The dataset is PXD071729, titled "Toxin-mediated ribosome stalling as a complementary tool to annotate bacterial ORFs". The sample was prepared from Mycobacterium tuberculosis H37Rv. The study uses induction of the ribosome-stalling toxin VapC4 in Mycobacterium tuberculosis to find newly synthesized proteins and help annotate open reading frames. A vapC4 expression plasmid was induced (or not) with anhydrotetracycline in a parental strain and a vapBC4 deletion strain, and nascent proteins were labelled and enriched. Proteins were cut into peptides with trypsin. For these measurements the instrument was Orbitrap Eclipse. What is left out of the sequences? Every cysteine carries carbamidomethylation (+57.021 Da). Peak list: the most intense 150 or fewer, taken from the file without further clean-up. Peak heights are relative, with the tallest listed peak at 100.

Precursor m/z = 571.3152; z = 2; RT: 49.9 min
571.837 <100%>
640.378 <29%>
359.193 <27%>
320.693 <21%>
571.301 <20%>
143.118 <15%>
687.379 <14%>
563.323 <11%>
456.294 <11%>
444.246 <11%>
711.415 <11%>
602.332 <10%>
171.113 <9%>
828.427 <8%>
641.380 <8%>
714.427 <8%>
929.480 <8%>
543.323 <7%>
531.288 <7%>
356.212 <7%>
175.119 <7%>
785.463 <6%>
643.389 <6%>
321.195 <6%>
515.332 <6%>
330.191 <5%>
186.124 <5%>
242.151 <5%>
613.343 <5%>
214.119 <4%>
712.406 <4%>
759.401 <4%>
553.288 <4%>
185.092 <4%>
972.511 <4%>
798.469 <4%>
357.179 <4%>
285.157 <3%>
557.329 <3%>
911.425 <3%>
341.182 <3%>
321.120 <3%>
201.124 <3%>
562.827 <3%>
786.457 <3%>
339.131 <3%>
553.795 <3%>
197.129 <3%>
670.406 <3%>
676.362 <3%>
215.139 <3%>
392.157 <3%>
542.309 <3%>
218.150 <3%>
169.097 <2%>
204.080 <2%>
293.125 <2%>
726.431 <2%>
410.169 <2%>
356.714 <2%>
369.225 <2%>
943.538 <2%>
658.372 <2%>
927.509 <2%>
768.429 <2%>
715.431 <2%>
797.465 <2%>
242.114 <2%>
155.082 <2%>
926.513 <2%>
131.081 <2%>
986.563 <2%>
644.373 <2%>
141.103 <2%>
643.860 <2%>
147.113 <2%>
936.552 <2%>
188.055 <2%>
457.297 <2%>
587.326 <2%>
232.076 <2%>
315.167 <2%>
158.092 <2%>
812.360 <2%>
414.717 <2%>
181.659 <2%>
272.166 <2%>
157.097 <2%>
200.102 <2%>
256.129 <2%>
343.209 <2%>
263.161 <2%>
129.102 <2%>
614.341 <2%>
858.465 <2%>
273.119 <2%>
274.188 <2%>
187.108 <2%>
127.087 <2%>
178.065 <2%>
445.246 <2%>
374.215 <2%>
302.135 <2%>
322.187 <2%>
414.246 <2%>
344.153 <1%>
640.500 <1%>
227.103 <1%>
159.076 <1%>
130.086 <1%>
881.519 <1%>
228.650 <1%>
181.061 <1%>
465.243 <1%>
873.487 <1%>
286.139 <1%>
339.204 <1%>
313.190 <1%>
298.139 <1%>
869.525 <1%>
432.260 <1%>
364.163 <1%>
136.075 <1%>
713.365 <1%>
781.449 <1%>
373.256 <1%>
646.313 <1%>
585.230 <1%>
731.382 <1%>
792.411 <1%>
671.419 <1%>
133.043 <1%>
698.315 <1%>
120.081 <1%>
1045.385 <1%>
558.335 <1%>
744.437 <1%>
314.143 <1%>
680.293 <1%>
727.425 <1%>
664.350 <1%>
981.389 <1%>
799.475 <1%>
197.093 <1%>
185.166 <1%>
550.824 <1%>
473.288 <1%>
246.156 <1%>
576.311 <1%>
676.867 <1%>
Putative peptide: SANAQIIPEAK 0.90
Mods: none | Elemental formula: C49H84N14O17 | Theoretical neutral mass: 1140.6139 Da | Error: +1.7 ppm | Backbone bonds with an ion: 8 of 10 | Protein: Conserved hypothetical Mce associated protein (Rv3492c, I6YGA5) | Residues: 84-94 | Precursor neutral mass: 1140.616 Da
Annotated peaks: y4 444.246, y7 798.469, y5 557.329, y2-NH3 201.124, y6 670.406, y2 218.150, a2 131.081, y1 147.113, y1-H2O 129.102, b3 273.119, y4 13C 445.246, b4 344.153, b2 159.076, y1-NH3 130.086, y7-NH3 781.449, y5 13C 558.335, y7 13C 799.475
Probable co-eluting peptide: LTEALAQAPAR [z=2] - y1 175.119, b2 215.139, y2 246.156, y3 343.209, y4 414.246, y6 613.343, y8 797.465